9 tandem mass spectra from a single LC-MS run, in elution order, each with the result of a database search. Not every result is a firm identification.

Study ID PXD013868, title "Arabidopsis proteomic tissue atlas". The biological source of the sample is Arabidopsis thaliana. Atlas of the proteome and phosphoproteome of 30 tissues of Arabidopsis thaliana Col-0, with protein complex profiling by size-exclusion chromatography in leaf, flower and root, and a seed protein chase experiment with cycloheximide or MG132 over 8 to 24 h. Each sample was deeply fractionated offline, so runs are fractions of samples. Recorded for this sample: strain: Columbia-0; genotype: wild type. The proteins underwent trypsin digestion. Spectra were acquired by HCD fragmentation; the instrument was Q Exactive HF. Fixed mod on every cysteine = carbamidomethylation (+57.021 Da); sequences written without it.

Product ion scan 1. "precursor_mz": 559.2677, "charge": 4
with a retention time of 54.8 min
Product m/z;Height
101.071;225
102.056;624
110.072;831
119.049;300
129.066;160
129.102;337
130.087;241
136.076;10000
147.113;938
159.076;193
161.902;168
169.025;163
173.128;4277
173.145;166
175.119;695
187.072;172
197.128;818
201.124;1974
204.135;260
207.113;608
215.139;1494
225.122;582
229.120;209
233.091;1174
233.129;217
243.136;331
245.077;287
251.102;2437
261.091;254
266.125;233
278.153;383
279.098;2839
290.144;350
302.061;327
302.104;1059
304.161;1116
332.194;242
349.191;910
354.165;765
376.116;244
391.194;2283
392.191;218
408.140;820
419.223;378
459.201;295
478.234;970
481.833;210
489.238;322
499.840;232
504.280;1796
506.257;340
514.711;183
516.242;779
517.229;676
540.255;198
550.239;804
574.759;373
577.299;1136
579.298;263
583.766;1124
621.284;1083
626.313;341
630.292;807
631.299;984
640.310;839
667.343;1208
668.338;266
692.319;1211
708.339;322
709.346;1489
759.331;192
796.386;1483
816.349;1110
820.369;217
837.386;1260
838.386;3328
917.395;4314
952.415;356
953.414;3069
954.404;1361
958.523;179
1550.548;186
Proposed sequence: HQIDYVAHDSLPYADSSGAGK with an M+3 precursor - high
Explained peaks: 147.113 [y1 +K], 204.135 [y2 +G], 332.194 [y4 +GA], 419.223 [y5 +S], 506.257 [y6 +S], 621.284 [y7 +D], 692.319 [y8 +A], 266.125 [b2 +HQ], 540.255 [b9 2+], 583.766 [b10 2+ +S], 640.310 [b11 2+ +L], 129.102 [y1-H2O], 130.087 [y1-NH3], 489.238 [y6-NH3], 837.386 [y9-H2O], 574.759 [b10-H2O 2+], 631.299 [b11-H2O 2+], 101.071 [immonium Q], 110.072 [immonium H], 136.076 [immonium Y], 838.386 [y9-H2O iso1]

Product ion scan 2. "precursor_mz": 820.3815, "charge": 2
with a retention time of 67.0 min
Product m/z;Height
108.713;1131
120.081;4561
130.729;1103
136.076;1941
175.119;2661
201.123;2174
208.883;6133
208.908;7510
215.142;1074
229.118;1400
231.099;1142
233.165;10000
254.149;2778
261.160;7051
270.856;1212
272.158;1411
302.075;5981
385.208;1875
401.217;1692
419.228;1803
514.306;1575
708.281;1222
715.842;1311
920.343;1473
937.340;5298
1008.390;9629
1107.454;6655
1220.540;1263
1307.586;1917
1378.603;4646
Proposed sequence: FIASLVANDDESSDR with an M+1 precursor - high
Explained peaks: 175.119 [y1 +R], 708.281 [y6], 937.340 [y8 +ND], 1008.390 [y9 +A], 1107.454 [y10 +V], 1220.540 [y11 +L], 1307.586 [y12 +S], 1378.603 [y13 +A], 261.160 [b2 +FI], 419.228 [b4 +AS], 401.217 [b4-H2O], 514.306 [b5-H2O], 233.165 [a2], 201.123 [int(SL)], 254.149 [int(IAS-H2O)], 272.158 [int(IAS)], 120.081 [immonium F]

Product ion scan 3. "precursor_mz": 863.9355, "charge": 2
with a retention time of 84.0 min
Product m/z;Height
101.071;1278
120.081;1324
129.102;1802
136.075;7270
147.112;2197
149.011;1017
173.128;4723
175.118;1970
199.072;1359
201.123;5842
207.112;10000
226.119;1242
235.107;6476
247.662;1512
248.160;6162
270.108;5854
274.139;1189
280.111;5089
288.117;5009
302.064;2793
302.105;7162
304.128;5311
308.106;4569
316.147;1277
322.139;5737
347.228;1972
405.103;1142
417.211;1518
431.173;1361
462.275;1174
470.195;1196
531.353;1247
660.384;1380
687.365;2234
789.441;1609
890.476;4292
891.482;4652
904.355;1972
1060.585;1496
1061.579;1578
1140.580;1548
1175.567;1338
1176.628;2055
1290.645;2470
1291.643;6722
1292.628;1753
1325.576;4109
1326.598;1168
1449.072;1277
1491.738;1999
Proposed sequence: AYSLDDGLTEEALVTK with an M+2 precursor - high
Explained peaks: 147.112 [y1 +K], 248.160 [y2 +T], 347.228 [y3 +V], 531.353 [y5 +AL], 660.384 [y6 +E], 789.441 [y7 +E], 890.476 [y8 +T], 1060.585 [y10 +GL], 1290.645 [y12 +DD], 235.107 [b2 +AY], 322.139 [b3 +S], 129.102 [y1-H2O], 304.128 [b3-H2O], 417.211 [b4-H2O], 207.112 [a2], 431.173 [int(SLDD)], 136.075 [immonium Y], 891.482 [y8 iso1], 1291.643 [y12 iso1]

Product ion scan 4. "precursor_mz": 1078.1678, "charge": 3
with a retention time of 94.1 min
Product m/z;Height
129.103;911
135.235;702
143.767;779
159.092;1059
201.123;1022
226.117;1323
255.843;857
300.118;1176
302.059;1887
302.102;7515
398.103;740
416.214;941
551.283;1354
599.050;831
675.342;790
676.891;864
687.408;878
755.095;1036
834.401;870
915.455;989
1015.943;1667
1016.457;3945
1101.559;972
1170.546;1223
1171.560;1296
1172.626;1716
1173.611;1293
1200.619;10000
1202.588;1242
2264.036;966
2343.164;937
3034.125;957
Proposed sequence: YLRPQEAGWVPQGFDNDSPYSIM[Oxidation]FGPDK with an M+2 precursor - low
Explained peaks: 416.214 [y4], 1170.546 [y10], 1015.943 [y18 2+], 915.455 [b8], 1101.559 [b9 +W], 551.283 [b9 2+], 1200.619 [b10 +V], 129.103 [y1-H2O], 1172.626 [a10], 300.118 [int(DSP)], 159.092 [immonium W], 1171.560 [y10 iso1]

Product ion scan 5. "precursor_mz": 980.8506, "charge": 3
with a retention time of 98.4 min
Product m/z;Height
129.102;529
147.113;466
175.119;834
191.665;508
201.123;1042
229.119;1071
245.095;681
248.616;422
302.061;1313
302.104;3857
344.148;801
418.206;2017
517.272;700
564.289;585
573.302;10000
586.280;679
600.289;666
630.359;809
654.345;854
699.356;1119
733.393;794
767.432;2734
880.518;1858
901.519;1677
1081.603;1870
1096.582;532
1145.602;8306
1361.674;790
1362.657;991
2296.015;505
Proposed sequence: VEDIELPEKADILISEPM[Oxidation]GTLLVNER with an M+1 precursor - fairly high
Explained peaks: 175.119 [y1 +R], 418.206 [y3 +NE], 517.272 [y4 +V], 630.359 [y5 +L], 901.519 [y8 +GTL], 1145.602 [y10 +PM[Oxidation]], 573.302 [y10 2+], 1361.674 [y12 +SE], 229.119 [b2 +VE], 344.148 [b3 +D], 699.356 [b6 +IEL], 733.393 [b13 2+], 1081.603 [y10-CH4SO], 201.123 [a2], 245.095 [int(PM[Oxidation])], 654.345 [int(PEKADI)]

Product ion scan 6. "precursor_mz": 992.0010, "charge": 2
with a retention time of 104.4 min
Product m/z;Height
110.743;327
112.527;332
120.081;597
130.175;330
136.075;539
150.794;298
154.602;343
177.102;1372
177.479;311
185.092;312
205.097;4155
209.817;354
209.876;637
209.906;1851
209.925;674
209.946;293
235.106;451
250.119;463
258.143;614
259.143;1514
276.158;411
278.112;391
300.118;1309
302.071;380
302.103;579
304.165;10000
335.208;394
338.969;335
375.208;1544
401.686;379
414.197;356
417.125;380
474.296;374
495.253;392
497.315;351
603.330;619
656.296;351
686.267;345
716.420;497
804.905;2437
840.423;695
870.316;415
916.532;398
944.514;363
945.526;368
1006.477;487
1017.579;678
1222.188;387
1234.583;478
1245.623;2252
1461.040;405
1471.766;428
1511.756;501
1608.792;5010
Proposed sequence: GFVAPSDYETSLIEVVEK - high
Explained peaks: 276.158 [y2 +EK], 474.296 [y4 +VV], 603.330 [y5 +E], 716.420 [y6 +I], 916.532 [y8 +SL], 1017.579 [y9 +T], 1511.756 [y13], 804.905 [y14 2+ +P], 840.423 [y15 2+ +A], 205.097 [b2 +GF], 304.165 [b3 +V], 375.208 [b4 +A], 1608.792 [b15], 258.143 [y2-H2O], 656.296 [b7-H2O], 177.102 [a2], 185.092 [int(PS)], 300.118 [int(PSD)], 120.081 [immonium F], 136.075 [immonium Y]

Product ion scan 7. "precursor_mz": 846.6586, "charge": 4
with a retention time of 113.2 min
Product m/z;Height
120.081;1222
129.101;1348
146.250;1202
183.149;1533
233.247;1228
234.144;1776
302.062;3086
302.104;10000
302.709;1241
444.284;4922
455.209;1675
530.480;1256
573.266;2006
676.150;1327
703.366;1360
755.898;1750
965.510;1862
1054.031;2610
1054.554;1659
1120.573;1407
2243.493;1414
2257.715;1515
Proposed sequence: AQCM[Oxidation]LHFLQMPIEDAFLDQIDYKDPISK with an M+1 precursor - low; alternatively AQCMLHFLQM[Oxidation]PIEDAFLDQIDYKDPISK with an M+1 precursor - very low
Explained peaks for the first candidate: 234.144 [y2 +SK], 444.284 [y4 +PI], 965.510 [y8], 1054.031 [y18 2+], 573.266 [b9 2+], 129.101 [y1-H2O], 120.081 [immonium F]

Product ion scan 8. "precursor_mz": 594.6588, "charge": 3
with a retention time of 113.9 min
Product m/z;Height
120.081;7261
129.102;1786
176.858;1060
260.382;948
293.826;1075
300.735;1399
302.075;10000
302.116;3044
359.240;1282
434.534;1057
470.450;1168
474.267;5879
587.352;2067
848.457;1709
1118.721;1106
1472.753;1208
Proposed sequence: SDKLQTLFNFIDIAR with an M+1 precursor - fairly high
Explained peaks: 359.240 [y3 +IAR], 474.267 [y4 +D], 587.352 [y5 +I], 848.457 [y7 +NF], 120.081 [immonium F]

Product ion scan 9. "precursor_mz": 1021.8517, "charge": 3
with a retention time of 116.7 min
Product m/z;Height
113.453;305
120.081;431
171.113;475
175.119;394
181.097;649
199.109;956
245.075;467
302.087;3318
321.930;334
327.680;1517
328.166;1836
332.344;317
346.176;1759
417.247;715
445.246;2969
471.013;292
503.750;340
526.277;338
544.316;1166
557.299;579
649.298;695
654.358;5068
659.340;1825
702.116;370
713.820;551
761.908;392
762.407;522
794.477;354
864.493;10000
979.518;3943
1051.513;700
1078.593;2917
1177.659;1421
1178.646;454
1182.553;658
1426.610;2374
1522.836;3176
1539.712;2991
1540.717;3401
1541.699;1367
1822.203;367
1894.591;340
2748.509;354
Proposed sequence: ILHSGNSDNLMDEIPTFVVDPLPPGLDR with an M+2 precursor - fairly high
Explained peaks: 175.119 [y1 +R], 557.299 [y5], 654.358 [y6 +P], 327.680 [y6 2+], 864.493 [y8 +PL], 979.518 [y9 +D], 1078.593 [y10 +V], 1177.659 [y11 +V], 1522.836 [y14 +PTF], 761.908 [y14 2+], 1051.513 [b10], 1182.553 [b11 +M], 649.298 [b12 2+ +D], 1426.610 [b13 +E], 713.820 [b13 2+], 1539.712 [b14 +I], 346.176 [b7-H2O 2+], 171.113 [int(GL)], 181.097 [int(PT-H2O)], 199.109 [int(PT)], 245.075 [int(DE)], 445.246 [int(PTFV)], 544.316 [int(PTFVV)], 659.340 [int(PTFVVD)], 120.081 [immonium F], 762.407 [y14 2+ iso1], 1540.717 [b14 iso1]